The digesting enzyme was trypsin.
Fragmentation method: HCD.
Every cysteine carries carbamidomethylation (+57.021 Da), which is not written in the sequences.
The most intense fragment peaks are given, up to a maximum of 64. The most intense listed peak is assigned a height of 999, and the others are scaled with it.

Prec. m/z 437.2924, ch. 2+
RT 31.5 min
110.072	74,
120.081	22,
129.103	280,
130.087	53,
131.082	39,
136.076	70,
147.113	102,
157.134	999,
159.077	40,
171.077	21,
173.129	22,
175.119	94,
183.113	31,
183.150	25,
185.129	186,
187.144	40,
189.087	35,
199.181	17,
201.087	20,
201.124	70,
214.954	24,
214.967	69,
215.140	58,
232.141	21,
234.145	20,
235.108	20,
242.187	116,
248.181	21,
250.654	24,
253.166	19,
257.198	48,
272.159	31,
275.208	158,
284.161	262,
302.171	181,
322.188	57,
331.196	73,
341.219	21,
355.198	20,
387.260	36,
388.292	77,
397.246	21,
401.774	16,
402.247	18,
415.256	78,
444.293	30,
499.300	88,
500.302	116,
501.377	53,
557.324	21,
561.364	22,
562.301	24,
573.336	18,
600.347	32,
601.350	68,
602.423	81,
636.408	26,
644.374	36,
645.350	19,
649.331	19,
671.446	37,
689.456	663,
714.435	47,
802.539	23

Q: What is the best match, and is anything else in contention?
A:
1. AISTLLKK, near certain, 99%

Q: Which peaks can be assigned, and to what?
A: y1-18 at 129.103, y1-17 at 130.087, y1 at 147.113, a2 at 157.134, internal ST-18 at 171.077, internal IS-28 at 173.129, internal IS-18 at 183.113, b2 at 185.129, internal TL-28 at 187.144, internal ST at 189.087, internal IS at 201.124, internal TL at 215.140, internal LK at 242.187, y2-18 at 257.198, b3 at 272.159, y2 at 275.208, internal IST-18 at 284.161, internal IST at 302.171, b4-18 at 355.198, y3 at 388.292, y7(2+) at 401.774, internal ISTL at 415.256, y4 at 501.377, y5 at 602.423, y6-18 at 671.446, y6 at 689.456, y7 at 802.539

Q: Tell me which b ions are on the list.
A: b2 and b3.

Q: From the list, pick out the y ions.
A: y1, y2, y3, y4, y5, y6 and y7.

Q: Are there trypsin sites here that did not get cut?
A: Yes, 1: after K7.